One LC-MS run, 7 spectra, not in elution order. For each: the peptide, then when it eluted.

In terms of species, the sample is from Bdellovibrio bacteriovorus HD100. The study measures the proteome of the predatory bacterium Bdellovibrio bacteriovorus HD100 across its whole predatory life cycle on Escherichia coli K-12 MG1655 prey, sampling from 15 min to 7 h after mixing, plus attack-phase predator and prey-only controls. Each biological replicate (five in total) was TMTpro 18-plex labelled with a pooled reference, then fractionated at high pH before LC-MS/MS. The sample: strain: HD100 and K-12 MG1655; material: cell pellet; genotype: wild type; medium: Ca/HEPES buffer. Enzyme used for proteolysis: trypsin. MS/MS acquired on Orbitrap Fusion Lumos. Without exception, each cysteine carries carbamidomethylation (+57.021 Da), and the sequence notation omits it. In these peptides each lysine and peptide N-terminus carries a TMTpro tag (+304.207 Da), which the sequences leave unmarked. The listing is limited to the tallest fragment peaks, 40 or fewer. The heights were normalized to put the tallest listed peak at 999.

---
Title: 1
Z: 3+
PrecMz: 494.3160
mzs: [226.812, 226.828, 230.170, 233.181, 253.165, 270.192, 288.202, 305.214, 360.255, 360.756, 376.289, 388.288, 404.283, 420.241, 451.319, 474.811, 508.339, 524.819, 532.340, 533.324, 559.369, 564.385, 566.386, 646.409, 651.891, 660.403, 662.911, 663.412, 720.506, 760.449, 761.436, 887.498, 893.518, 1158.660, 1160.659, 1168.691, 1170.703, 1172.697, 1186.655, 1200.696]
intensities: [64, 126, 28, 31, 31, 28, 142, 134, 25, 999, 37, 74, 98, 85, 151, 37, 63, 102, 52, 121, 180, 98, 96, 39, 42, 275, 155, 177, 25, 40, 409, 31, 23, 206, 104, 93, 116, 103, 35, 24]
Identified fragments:
* 270.19 = internal LR
* 305.21 = whole tag
* 360.76 = y3^2
* 376.29 = a1
* 404.28 = b1
* 451.32 = y1
* 474.81 = y5^2
* 533.32 = b2
* 646.41 = b3
* 720.51 = y3
* 761.44 = b4
Matches:
1) VELDLRK - fairly confident
RT: 60.4 min

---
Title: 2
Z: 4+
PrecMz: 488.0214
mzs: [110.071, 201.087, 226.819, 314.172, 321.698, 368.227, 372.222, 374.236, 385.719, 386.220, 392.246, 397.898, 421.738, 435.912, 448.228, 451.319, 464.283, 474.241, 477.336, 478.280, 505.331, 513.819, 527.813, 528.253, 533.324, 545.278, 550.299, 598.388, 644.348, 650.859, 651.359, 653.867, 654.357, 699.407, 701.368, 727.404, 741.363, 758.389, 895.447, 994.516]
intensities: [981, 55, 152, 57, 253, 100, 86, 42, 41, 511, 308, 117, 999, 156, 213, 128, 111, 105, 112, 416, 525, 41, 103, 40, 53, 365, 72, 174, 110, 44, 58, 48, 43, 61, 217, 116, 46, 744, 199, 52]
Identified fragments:
* 110.07 = immonium H
* 201.09 = internal EA
* 314.17 = internal EAL
* 321.70 = b3^2
* 386.22 = b4^2
* 392.25 = b1
* 397.90 = b8^3
* 421.74 = b5^2
* 435.91 = b10^3
* 448.23 = y9^2
* 474.24 = y4
* 477.34 = a2
* 478.28 = b6^2
* 505.33 = b2
* 527.81 = b7^2
* 528.25 = y5-NH3
* 545.28 = y5
* 644.35 = y6
* 701.37 = y7
* 741.36 = y8-NH3
* 758.39 = y8
* 895.45 = y9
* 994.52 = y10
Matches:
1) SLHEALVHGGVANNAR - confident
RT: 43.1 min

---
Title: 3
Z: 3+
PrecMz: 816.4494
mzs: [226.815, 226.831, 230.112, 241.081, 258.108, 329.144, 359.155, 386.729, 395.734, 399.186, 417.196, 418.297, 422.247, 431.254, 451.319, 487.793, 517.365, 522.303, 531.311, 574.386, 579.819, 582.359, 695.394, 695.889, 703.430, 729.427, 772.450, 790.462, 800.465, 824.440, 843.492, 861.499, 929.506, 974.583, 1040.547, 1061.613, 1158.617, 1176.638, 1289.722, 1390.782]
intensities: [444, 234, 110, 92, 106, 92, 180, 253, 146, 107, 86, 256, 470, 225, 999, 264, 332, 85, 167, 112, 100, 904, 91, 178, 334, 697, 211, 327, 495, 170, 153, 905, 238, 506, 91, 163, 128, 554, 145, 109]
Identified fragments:
* 230.11 = internal TQ
* 258.11 = internal QE
* 329.14 = internal QEA
* 359.16 = internal TQE
* 417.20 = internal SDLT
* 418.30 = b1
* 451.32 = y1
* 517.37 = b2
* 574.39 = b3
* 582.36 = y2
* 703.43 = b4
* 729.43 = y3
* 772.45 = b5-H2O
* 790.46 = b5
* 800.47 = y4
* 843.49 = b6-H2O
* 861.50 = b6
* 929.51 = y5
* 974.58 = b7
* 1040.55 = y6-NH3
* 1061.61 = b8
* 1158.62 = y7
* 1176.64 = b9
* 1289.72 = b10
* 1390.78 = b11
Matches:
1) LVGESALSDLTQEAFMK - confident
RT: 89.5 min

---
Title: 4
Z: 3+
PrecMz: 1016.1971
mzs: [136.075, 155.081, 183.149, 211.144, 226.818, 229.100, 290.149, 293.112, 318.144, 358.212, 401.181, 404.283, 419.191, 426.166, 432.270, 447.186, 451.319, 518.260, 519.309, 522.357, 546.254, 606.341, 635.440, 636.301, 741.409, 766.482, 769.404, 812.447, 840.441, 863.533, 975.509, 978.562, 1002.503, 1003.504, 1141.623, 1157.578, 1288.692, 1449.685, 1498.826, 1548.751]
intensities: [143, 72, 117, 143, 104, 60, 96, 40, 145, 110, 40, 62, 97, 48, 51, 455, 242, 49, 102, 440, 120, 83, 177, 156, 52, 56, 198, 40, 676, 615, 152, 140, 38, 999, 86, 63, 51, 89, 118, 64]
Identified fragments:
* 136.08 = immonium Y
* 155.08 = internal PG
* 183.15 = internal PI-CO
* 211.14 = internal PI
* 229.10 = internal PM
* 293.11 = internal YE
* 318.14 = internal YPG
* 358.21 = internal PIF
* 404.28 = b1
* 426.17 = internal FYD
* 432.27 = y5^2
* 447.19 = internal PGYE
* 451.32 = y1
* 519.31 = b2
* 522.36 = y2
* 546.25 = internal PGYEV
* 606.34 = b3
* 635.44 = y3
* 636.30 = internal PIFYD
* 741.41 = y10-NH3^2
* 766.48 = y4
* 769.40 = b4
* 812.45 = a5
* 840.44 = b5
* 863.53 = y5
* 975.51 = a6
* 978.56 = y6
* 1003.50 = b6
* 1141.62 = y7
* 1157.58 = b8
* 1288.69 = y8
* 1449.69 = b10
* 1498.83 = y10
* 1548.75 = b11
Matches:
1) VDSYAYPGYEVPIFYDPMIAK - confident
RT: 91.4 min

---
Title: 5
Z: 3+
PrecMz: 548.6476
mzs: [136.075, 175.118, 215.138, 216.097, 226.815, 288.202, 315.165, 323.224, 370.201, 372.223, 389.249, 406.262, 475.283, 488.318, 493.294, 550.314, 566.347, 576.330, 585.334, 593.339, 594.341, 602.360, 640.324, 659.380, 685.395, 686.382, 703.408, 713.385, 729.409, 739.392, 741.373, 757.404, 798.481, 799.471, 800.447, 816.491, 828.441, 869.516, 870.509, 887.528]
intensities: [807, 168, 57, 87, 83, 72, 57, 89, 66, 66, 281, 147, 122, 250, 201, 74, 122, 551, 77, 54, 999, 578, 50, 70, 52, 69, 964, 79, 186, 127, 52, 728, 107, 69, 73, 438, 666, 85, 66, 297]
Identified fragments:
* 136.08 = immonium Y
* 175.12 = y1
* 215.14 = internal LT
* 216.10 = internal TN
* 288.20 = y2
* 315.17 = internal TNV
* 372.22 = y3-NH3
* 389.25 = y3
* 406.26 = b1
* 475.28 = b2-H2O
* 488.32 = y4
* 493.29 = b2
* 566.35 = a3
* 585.33 = y5-NH3
* 594.34 = b3
* 602.36 = y5
* 685.40 = y6-H2O
* 686.38 = y6-NH3
* 703.41 = y6
* 729.41 = a4
* 739.39 = b4-H2O
* 757.40 = b4
* 798.48 = y7-H2O
* 799.47 = y7-NH3
* 800.45 = a5
* 816.49 = y7
* 828.44 = b5
* 869.52 = y8-H2O
* 870.51 = y8-NH3
* 887.53 = y8
Matches:
1) TSTYALTNVTLR - confident
RT: 64.7 min

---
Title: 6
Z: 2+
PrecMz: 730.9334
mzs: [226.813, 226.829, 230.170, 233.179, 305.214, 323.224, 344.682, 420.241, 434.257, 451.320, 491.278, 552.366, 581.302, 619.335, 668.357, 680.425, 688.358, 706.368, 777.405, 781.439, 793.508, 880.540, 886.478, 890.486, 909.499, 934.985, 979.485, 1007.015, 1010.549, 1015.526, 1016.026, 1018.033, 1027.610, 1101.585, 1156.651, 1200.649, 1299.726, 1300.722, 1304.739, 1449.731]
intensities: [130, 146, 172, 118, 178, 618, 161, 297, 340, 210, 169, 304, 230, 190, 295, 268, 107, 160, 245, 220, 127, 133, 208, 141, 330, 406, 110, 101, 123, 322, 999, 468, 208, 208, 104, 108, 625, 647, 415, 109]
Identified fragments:
* 305.21 = whole tag
* 434.26 = b1
* 451.32 = y1
* 552.37 = y2
* 668.36 = b3
* 680.43 = y3
* 781.44 = b4
* 793.51 = y4
* 880.54 = y5
* 909.50 = b5
* 1010.55 = b6
* 1027.61 = y6
Matches:
1) EFSLQTK - confident
RT: 61.0 min

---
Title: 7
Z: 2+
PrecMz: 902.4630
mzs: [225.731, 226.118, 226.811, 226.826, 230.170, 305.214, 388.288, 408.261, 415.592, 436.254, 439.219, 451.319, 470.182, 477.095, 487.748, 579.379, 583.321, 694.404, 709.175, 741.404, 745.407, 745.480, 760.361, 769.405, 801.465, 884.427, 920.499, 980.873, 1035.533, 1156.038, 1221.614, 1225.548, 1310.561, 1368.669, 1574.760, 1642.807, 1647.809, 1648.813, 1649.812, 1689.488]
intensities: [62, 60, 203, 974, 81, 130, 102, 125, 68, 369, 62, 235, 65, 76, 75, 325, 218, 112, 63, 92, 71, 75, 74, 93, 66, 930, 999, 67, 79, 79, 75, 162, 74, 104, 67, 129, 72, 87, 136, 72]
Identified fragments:
* 305.21 = whole tag
* 408.26 = a1
* 436.25 = b1
* 451.32 = y1
* 579.38 = y2
* 583.32 = b2
* 694.40 = y3
* 741.40 = a3
* 769.41 = b3
* 884.43 = b4
* 920.50 = y5
* 1035.53 = y6
* 1221.61 = y7
* 1225.55 = b7
* 1368.67 = y8
Matches:
1) MFWDPEDQK - confident
RT: 77.4 min